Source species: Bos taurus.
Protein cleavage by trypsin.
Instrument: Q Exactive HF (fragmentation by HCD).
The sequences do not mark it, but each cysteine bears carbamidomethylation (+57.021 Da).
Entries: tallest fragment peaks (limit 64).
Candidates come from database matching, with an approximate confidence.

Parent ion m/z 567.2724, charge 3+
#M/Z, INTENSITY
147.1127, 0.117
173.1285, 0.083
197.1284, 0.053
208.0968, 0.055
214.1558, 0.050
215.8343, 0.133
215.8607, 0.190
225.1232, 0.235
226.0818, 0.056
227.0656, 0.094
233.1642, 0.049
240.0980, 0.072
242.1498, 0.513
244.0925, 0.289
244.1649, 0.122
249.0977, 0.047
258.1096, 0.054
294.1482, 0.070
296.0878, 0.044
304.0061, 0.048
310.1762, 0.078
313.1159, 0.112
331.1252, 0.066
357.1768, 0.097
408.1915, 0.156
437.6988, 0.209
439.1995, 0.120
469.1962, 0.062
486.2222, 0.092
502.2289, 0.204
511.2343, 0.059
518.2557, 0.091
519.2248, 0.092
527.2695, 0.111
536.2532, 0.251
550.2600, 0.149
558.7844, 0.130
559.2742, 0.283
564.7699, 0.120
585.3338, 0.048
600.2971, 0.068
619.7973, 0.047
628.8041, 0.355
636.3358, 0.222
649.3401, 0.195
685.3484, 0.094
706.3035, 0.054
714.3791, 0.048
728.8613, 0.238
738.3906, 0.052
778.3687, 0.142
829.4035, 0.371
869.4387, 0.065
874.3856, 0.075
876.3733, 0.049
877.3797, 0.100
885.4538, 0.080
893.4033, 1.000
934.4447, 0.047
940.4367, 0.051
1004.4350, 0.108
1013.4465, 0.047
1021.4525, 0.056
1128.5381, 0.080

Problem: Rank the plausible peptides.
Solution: DQSLGAGGEFGGHDKPK - confident

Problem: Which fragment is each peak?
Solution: y1 +K 147.1127, y2 +P 244.1649, y7 738.3906, y8 +F 885.4538, y11 +GGE 1128.5381, y11²⁺ 564.7699, y12²⁺ +A 600.2971, y13²⁺ +G 628.8041, y14²⁺ +L 685.3484, y15²⁺ +S 728.8613, b2 +DQ 244.0925, b3 +S 331.1252, y13-H2O²⁺ 619.7973, b2-H2O 226.0818, b2-NH3 227.0656, b3-H2O 313.1159, internal LGA 242.1498

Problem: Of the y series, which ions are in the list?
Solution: y1, y2, y7, y8, y11, y12, y13, y14 and y15.

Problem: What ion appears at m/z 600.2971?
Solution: Ion: y12²⁺. m/z: 600.2971. Corresponds to the last 12 residues (AGGEFGGHDKPK), charge 2+.

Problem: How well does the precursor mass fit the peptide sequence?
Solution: m/z (calc) = 567.2727; error = -0.5 ppm.